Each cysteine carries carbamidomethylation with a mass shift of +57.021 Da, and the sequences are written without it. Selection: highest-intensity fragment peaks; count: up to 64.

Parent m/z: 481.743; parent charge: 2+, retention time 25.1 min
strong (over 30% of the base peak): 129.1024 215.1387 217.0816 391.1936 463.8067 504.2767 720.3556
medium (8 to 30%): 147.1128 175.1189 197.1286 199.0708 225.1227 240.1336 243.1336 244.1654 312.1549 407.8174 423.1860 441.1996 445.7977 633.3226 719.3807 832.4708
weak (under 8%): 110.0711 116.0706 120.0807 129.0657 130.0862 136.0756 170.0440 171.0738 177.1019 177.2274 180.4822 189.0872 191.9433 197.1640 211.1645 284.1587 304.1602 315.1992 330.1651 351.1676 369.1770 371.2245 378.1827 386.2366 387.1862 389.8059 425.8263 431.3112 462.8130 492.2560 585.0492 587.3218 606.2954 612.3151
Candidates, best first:
- ELSEISER (90%)
Modified residues: none
Formula: C39H67N11O17
Cleavages seen: 6 of 7
Precursor neutral mass: 961.471 Da
Residues the ladder does not order: E1-L2
What each peak is: [(175.12, "y1"), (304.16, "y2"), (391.19, "y3"), (504.28, "y4"), (633.32, "y5"), (720.36, "y6"), (243.13, "b2"), (330.17, "b3"), (225.12, "b2-H2O"), (312.15, "b3-H2O"), (441.20, "b4-H2O"), (215.14, "a2"), (189.09, "SE-CO internal"), (199.07, "SE-H2O internal"), (217.08, "SE internal")]

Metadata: Sample origin: Homo sapiens. For these spectra the fragmentation method was HCD.